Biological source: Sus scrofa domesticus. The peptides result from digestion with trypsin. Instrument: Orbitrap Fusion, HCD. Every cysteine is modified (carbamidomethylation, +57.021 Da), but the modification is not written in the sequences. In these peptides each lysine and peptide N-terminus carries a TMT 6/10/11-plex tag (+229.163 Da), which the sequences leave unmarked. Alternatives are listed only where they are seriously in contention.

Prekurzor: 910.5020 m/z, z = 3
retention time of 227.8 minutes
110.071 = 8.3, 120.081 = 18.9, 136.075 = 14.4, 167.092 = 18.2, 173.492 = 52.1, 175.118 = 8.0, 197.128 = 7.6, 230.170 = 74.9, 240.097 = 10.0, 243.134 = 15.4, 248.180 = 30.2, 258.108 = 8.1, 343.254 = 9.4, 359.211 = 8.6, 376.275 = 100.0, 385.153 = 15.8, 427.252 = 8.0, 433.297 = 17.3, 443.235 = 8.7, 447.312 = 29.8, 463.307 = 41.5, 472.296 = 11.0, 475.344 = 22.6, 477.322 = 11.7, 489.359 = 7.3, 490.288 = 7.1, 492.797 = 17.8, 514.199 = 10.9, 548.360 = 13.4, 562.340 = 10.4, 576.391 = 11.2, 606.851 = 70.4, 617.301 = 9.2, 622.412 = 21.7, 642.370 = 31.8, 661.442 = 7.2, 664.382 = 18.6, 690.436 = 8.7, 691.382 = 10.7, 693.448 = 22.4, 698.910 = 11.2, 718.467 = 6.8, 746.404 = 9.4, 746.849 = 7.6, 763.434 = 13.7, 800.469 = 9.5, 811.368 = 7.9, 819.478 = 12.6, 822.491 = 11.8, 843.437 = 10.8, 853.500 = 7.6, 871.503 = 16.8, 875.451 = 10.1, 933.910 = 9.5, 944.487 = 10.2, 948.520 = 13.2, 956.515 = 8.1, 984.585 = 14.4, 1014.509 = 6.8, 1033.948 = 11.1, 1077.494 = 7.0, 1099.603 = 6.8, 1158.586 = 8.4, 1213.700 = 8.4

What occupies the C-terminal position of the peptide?
K (lysine).

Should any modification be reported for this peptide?
Negative.

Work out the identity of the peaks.
376.275 -> y(1), 230.170 -> intact tag, 606.851 -> b(9)++, 463.307 -> y(2), 642.370 -> b(10)++, 492.797 -> b(7)++, 984.585 -> b(7), 763.434 -> b(12)++, 948.520 -> y(6), 819.478 -> y(5), 576.391 -> y(3), 698.910 -> b(11)++, 690.436 -> y(4)

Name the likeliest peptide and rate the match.
RTPMGIVLDALEQQEENISK [high]

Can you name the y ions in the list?
y1, y2, y3, y4, y5 and y6.

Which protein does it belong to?
PRA1 family protein 3 (ARL6IP5, Q56P28), residues 159 to 178 (not unique: other genes encoding it, 2).